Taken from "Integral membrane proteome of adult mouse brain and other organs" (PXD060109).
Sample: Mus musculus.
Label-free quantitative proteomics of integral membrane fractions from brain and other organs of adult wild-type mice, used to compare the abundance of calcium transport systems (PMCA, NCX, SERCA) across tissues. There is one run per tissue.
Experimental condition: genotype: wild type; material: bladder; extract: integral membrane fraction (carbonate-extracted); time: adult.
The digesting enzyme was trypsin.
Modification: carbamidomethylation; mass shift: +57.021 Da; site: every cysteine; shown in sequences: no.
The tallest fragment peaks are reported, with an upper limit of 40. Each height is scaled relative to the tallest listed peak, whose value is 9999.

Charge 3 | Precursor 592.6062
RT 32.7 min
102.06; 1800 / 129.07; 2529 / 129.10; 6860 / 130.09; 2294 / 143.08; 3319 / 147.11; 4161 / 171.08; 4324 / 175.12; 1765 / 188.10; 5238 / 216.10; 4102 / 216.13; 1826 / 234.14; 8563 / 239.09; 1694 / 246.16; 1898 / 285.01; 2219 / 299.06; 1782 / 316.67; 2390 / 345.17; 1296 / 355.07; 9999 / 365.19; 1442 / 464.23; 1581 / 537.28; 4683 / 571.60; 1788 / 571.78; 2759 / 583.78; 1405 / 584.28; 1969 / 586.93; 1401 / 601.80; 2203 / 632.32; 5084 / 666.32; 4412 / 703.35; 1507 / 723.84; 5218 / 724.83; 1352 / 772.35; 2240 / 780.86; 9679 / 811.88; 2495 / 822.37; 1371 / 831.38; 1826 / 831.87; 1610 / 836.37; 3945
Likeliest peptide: NTNDEEVRDAPATESK
Confidence in the match: 0.99
Modifications: none | Molecular formula: C70H114N22O32 | Theoretical neutral mass: 1774.7969 Da | Intensity explained: 60% | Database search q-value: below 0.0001 | Taxon: Mus musculus | Neutral mass: 1774.797 Da | Order not shown by the fragments: V7-A10, P11-A12, T13-E14
Annotated peaks: 102.06 Imm-E, 129.10 y1-H2O, 130.09 y1-NH3, 147.11 y1, 188.10 a2, 216.10 b2, 216.13 y2-H2O, 234.14 y2, 316.67 y6++, 345.17 y3-H2O, 464.23 y4, 537.28 y10++, 586.93 p-NH3+++, 601.80 y11++, 632.32 y6, 666.32 y12++, 723.84 y13++, 772.35 y14-NH3++, 780.86 y14++, 831.38 y15++